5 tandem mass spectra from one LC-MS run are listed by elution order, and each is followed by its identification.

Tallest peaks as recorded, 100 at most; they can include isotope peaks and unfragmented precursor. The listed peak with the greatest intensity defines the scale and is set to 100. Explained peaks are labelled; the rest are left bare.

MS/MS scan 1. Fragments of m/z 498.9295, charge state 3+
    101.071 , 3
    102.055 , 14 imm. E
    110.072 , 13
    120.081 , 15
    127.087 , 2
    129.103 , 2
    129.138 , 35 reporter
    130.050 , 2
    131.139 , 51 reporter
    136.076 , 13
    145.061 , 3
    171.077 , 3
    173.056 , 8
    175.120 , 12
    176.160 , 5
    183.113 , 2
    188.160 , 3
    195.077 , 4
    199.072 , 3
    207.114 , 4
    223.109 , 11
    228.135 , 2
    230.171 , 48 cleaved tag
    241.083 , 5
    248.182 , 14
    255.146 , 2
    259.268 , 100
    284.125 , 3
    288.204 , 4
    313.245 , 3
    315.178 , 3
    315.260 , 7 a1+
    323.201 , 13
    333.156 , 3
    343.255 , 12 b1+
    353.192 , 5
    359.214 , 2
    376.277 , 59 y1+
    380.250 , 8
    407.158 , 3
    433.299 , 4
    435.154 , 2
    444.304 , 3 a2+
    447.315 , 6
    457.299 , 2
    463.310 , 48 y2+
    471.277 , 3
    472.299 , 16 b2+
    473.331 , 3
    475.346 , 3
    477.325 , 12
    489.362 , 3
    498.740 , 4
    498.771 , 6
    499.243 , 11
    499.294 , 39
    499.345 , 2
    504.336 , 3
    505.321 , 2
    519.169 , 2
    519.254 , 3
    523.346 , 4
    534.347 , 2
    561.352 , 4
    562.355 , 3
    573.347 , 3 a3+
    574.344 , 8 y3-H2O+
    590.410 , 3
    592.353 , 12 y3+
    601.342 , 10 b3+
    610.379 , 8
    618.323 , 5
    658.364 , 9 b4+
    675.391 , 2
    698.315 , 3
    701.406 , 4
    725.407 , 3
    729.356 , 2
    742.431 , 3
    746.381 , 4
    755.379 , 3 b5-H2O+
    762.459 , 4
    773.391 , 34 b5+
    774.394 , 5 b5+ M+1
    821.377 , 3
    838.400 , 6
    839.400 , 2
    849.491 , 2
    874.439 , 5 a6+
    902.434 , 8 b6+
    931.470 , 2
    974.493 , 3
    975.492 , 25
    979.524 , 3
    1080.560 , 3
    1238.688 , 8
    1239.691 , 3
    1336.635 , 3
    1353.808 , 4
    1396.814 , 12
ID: (tmt)-IEEGDEESK(tmt) via the M+1 peak 99%
Modified residues: a TMT 6/10/11-plex tag on the N-terminus and a TMT 6/10/11-plex tag on K9
Intensity explained: 43%
Cleavages seen: 8 of 8
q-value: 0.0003

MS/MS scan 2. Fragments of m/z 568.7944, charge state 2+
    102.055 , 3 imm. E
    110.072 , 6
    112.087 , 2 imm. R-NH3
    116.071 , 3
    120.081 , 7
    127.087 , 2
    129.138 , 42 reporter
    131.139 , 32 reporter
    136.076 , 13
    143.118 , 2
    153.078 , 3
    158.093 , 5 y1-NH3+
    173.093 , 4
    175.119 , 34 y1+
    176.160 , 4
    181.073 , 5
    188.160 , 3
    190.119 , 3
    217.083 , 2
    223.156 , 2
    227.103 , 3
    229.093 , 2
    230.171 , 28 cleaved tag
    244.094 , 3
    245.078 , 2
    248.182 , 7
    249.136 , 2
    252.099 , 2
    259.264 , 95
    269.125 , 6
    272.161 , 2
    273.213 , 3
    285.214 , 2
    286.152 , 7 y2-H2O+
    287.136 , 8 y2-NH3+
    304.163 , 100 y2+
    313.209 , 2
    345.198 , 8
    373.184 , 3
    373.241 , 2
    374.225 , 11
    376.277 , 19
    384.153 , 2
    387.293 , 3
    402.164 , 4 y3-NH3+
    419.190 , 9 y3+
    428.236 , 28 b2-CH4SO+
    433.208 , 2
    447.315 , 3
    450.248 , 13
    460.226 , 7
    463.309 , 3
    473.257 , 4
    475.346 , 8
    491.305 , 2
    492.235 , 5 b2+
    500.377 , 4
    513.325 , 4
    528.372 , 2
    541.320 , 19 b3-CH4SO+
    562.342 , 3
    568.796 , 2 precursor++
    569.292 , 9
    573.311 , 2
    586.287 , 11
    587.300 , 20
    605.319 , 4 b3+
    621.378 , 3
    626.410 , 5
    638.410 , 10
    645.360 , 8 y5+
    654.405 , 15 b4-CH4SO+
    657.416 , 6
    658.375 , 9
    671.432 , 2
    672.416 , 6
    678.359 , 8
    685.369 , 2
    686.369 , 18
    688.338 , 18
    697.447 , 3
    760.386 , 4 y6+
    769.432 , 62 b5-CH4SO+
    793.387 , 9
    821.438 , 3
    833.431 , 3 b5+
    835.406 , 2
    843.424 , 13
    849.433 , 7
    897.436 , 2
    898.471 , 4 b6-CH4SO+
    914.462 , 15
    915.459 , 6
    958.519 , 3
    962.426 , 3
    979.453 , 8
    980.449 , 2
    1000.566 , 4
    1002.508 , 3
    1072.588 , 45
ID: (tmt)-M(ox)DLLN(deam)ER 99%
Modified residues: a TMT 6/10/11-plex tag on the N-terminus, oxidation on M1 and deamidation on N5
Intensity explained: 44%
Cleavages seen: 6 of 6
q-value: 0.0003

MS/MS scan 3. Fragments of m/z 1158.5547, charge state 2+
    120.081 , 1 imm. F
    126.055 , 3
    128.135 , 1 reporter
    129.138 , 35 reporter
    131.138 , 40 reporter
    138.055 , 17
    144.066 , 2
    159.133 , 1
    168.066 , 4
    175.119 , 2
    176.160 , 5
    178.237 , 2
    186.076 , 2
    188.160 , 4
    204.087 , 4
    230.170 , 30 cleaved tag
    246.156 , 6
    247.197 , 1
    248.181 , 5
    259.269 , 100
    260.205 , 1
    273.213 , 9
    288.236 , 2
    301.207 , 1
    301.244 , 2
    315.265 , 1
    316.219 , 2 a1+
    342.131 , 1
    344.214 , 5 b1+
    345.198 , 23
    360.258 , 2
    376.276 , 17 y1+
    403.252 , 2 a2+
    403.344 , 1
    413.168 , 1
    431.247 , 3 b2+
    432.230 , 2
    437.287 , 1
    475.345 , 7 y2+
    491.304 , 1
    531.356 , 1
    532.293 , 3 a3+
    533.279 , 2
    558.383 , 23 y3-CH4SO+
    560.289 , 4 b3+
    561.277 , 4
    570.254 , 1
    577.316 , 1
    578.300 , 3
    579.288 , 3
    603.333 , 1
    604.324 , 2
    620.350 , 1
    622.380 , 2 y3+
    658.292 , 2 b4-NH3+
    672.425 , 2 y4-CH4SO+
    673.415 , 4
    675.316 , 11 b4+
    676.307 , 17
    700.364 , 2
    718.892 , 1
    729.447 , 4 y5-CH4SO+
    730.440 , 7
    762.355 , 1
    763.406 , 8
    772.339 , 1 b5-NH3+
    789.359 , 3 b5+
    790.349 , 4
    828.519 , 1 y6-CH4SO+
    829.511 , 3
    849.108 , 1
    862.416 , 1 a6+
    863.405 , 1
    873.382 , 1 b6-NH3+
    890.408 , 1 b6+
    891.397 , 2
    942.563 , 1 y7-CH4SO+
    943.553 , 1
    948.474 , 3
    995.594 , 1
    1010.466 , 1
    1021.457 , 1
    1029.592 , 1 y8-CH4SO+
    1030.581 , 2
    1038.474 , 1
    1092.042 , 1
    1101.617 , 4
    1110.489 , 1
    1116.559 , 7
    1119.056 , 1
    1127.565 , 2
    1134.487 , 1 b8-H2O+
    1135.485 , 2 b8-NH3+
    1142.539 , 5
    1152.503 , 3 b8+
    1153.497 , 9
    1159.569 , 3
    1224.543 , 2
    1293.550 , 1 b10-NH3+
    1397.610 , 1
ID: (tmt)-NSEN(deam)NTFDASNVGNM(ox)VK(tmt) 95%
Modified residues: a TMT 6/10/11-plex tag on the N-terminus, deamidation on N4, oxidation on M15 and a TMT 6/10/11-plex tag on K17
Intensity explained: 40%
Cleavages seen: 10 of 16

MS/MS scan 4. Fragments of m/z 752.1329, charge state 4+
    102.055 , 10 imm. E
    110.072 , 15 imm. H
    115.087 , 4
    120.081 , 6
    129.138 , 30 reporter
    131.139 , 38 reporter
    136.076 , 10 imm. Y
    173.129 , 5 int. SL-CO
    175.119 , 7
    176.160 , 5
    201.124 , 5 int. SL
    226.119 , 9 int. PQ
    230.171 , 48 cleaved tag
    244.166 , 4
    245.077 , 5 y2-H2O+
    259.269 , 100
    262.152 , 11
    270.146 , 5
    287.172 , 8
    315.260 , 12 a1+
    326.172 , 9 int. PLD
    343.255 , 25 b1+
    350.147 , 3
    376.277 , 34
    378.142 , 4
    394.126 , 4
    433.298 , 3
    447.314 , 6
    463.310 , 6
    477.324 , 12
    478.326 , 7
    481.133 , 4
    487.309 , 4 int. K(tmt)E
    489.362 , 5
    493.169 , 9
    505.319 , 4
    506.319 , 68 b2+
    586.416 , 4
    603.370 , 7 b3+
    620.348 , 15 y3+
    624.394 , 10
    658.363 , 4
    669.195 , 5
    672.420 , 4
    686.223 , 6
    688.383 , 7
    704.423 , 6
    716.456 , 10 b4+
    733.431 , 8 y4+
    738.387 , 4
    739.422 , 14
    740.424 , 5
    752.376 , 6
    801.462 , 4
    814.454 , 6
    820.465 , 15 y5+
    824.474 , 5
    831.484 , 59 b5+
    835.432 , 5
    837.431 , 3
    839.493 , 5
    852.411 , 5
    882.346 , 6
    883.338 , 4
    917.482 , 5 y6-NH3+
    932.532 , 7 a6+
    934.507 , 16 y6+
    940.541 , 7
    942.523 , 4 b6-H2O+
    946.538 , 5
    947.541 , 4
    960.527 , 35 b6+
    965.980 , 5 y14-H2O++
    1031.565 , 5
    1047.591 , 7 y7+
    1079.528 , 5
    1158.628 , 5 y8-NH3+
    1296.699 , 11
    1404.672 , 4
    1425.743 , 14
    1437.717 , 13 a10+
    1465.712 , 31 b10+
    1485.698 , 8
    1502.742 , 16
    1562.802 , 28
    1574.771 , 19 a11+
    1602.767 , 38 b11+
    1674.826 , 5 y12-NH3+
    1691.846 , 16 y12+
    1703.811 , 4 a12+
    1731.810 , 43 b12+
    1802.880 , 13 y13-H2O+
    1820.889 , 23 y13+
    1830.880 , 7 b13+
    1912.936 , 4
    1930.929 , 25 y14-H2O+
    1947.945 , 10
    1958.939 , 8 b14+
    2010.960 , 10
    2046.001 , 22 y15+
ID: (tmt)-IYPLDEPQEEHEVQLNSLK(tmt)ED with a sodium ion in place of a proton (+21.982 Da); the site is not settled 90%

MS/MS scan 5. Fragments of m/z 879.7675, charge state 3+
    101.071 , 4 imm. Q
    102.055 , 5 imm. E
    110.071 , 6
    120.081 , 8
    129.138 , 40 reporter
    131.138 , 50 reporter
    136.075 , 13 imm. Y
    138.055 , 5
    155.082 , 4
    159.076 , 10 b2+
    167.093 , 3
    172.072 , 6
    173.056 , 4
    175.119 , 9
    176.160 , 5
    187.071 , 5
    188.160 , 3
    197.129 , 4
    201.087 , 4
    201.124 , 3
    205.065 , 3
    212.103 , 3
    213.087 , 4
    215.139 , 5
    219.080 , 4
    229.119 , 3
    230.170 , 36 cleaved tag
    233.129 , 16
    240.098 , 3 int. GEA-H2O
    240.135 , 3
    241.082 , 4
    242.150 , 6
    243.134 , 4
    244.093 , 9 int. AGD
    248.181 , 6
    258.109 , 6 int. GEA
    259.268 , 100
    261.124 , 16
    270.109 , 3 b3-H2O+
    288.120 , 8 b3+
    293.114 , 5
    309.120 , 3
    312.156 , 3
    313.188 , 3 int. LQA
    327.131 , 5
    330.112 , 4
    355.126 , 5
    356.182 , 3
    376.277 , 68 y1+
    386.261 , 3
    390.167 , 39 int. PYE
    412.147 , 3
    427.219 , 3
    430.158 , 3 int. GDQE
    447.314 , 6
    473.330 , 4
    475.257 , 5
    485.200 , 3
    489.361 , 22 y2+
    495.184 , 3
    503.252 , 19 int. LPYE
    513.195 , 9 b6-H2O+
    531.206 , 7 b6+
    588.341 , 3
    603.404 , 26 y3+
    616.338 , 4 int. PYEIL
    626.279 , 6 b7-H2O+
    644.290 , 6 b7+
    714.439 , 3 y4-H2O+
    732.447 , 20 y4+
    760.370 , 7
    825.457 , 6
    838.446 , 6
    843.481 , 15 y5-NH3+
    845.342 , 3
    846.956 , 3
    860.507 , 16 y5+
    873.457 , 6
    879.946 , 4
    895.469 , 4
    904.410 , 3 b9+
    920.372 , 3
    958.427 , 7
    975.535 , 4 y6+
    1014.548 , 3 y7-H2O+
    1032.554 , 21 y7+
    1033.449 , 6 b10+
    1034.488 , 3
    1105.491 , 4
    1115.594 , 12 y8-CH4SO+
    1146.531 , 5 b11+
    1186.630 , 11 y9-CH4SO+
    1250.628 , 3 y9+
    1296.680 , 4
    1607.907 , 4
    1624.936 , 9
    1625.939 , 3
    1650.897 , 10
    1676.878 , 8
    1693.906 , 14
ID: TGEAGDLPYEILQAM(ox)GDQENIK(tmt) 99%
Modified residues: oxidation on M15 and a TMT 6/10/11-plex tag on K22
Intensity explained: 56%
Cleavages seen: 15 of 21
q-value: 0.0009

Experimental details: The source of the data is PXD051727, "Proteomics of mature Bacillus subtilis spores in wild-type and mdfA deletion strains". The sample was sourced from Bacillus subtilis PY79. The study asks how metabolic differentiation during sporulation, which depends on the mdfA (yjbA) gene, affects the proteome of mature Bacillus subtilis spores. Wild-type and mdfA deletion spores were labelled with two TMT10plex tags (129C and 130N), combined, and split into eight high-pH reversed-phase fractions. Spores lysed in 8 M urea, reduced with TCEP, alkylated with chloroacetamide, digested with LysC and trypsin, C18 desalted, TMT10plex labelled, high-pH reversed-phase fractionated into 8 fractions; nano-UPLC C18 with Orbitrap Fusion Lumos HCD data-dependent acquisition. Conditions of this sample: strain: PY79; material: mature spores; extract: high pH reversed-phase peptide fraction; fraction: 1. Proteolytic enzyme: trypsin.